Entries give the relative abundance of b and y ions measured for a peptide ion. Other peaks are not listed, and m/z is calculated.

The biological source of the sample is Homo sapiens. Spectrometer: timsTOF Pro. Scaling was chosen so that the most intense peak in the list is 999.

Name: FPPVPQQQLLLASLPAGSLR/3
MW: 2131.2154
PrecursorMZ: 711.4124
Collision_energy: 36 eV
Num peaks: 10
432.257 821 y4
441.250 561 b4
600.346 924 y6
666.361 609 b6
713.430 376 y7
800.462 664 y8
871.500 732 y9
922.478 999 b8
984.584 486 y10
1035.562 520 b9

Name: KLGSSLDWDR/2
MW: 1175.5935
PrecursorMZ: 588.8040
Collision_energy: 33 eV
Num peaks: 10
386.240 497 b4
473.272 437 b5
476.225 473 y3
701.383 526 b7
704.336 371 y5
791.368 616 y6
878.400 407 y7
935.422 730 y8
1002.489 353 b9
1048.506 999 y9

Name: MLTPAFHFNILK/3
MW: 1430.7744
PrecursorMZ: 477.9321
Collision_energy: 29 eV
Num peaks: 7
543.808 418 y9^2
634.392 775 y5
771.451 968 y6
918.520 999 y7
989.557 907 y8
1086.609 500 y9
1187.657 408 y10

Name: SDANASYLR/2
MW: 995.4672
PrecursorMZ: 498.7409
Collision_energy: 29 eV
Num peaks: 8
274.103 999 b3
451.266 551 y3
538.298 810 y4
609.336 873 y5
723.378 566 y6
794.416 503 y7
822.363 165 b8
909.442 661 y8

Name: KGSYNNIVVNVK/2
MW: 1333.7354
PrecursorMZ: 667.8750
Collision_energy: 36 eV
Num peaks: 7
360.224 878 y3
671.445 999 y6
777.389 635 b7
876.457 532 b8
975.526 290 b9
1188.637 495 b11
1206.648 383 y11

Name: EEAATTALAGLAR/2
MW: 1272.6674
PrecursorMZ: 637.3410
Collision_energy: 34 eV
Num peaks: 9
246.156 747 y2
487.299 999 y5
600.383 891 y6
671.420 990 y7
772.468 837 y8
858.420 630 b9
873.515 792 y9
944.552 612 y10
1015.589 702 y11

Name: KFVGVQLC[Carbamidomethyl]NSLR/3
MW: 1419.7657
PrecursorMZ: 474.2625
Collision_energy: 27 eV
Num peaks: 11
288.203 331 y2
375.235 294 y3
375.239 390 b3
432.261 513 b4
489.278 417 y4
531.329 700 b5
649.309 999 y5
659.388 454 b6
762.393 353 y6
772.472 347 b7
890.451 289 y7

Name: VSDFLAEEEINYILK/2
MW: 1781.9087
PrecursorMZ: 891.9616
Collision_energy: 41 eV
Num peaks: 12
302.135 779 b3
373.281 999 y3
562.287 950 b5
633.324 430 b6
762.367 666 b7
763.471 503 y6
891.409 487 b8
892.514 390 y7
1021.556 487 y8
1133.536 479 b10
1150.599 495 y9
1221.636 674 y10

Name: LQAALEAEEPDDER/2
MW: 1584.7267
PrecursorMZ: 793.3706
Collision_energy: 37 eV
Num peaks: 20
242.150 635 b2
304.162 443 y2
313.187 774 b3
384.224 556 b4
419.188 986 y3
497.308 999 b5
626.351 542 b6
631.268 979 y5
697.388 596 b7
760.311 596 y6
826.430 185 b8
889.353 417 y7
955.473 218 b9
960.391 648 y8
1089.433 430 y9
1202.517 390 y10
1273.554 655 y11
1282.580 311 b12
1344.591 331 y12
1472.650 596 y13

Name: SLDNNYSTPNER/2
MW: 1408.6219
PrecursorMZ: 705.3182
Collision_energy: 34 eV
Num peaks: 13
316.150 201 b3
418.204 251 y3
430.193 77 b4
515.257 999 y4
544.236 305 b5
616.305 309 y5
703.337 795 y6
707.299 208 b6
794.332 181 b7
866.400 640 y7
980.443 316 y8
1094.486 417 y9
1209.513 39 y10

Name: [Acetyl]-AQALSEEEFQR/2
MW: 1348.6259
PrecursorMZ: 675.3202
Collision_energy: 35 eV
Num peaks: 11
242.114 999 b2
303.178 441 y2
313.151 465 b3
426.235 297 b4
579.289 376 y4
642.309 344 b6
708.331 414 y5
837.374 307 y6
924.406 599 y7
1037.490 367 y8
1108.527 437 y9

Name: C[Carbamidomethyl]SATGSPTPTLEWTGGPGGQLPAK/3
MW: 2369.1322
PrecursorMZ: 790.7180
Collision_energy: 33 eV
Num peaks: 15
420.155 356 b4
564.208 469 b6
584.809 947 y12^2
705.872 634 y14^2
756.396 817 y15^2
762.309 739 b8
767.441 400 y8
804.923 999 y16^2
824.462 582 y9
881.484 460 y10
947.489 78 y19^2
960.409 599 b10
976.000 999 y20^2
982.532 434 y11
1202.536 625 b12

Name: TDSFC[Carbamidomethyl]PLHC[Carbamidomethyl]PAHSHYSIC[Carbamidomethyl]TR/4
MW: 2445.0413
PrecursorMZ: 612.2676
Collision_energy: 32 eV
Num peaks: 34
217.082 277 b2
276.167 148 y2
304.114 109 b3
400.192 165 y6^2
436.197 171 y3
451.182 65 b4
468.721 198 y7^2
512.237 407 y8^2
549.281 210 y4
580.767 315 y9^2
608.250 101 b10^2
611.213 140 b5
616.285 339 y10^2
636.313 999 y5
664.812 718 y11^2
708.266 77 b6
744.827 332 y12^2
799.377 743 y6
813.357 315 y13^2
821.350 73 b7
824.343 82 b14^2
869.899 350 y14^2
918.425 968 y15^2
936.436 535 y7
958.409 97 b8
998.440 469 y16^2
1023.468 407 y8
1071.975 136 y17^2
1118.439 34 b9
1160.527 56 y9
1231.564 89 y10
1286.529 59 b11
1328.616 245 y11
1488.647 94 y12

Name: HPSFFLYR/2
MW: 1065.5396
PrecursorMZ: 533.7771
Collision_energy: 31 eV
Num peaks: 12
235.119 123 b2
322.151 131 b3
338.182 72 y2
451.266 95 y3
469.219 84 b4
598.335 254 y4
616.288 60 b5
729.372 91 b6
745.403 340 y5
832.435 461 y6
892.435 83 b7
929.488 999 y7